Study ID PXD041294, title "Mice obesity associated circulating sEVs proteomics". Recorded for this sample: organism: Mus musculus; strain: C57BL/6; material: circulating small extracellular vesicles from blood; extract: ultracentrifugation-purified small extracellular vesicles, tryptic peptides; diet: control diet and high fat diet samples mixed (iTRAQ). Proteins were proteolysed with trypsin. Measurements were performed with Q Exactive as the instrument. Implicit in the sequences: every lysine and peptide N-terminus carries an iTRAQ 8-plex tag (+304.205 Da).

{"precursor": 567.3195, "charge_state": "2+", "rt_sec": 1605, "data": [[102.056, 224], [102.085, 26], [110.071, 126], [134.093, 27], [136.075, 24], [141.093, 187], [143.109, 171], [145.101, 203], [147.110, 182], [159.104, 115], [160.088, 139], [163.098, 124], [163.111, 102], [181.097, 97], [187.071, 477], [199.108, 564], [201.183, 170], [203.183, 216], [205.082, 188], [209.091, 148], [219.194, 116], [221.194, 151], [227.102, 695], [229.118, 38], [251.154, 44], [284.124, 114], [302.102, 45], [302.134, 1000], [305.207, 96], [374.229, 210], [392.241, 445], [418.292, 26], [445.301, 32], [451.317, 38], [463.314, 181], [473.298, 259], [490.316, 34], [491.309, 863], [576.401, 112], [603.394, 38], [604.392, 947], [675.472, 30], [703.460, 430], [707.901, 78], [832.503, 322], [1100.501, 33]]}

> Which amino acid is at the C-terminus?
Residue: glycine (G).

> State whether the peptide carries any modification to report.
The answer is no.

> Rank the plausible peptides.
1. SVIVEPEG (prob. 0.99)

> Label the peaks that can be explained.
205.082 [y2], 302.134 [y3], 392.241 [b1], 491.309 [b2], 604.392 [b3], 703.460 [b4], 832.503 [b5], 187.071 [y2-H2O], 284.124 [y3-H2O], 473.298 [b2-H2O], 463.314 [a2], 576.401 [a3], 199.108 [internal EP-CO], 209.091 [internal EP-H2O], 227.102 [internal EP], 229.118 [internal VE], 102.056 [imm E]

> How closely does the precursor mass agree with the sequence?
The error is -3.4 ppm, given a calculated m/z of 567.3214.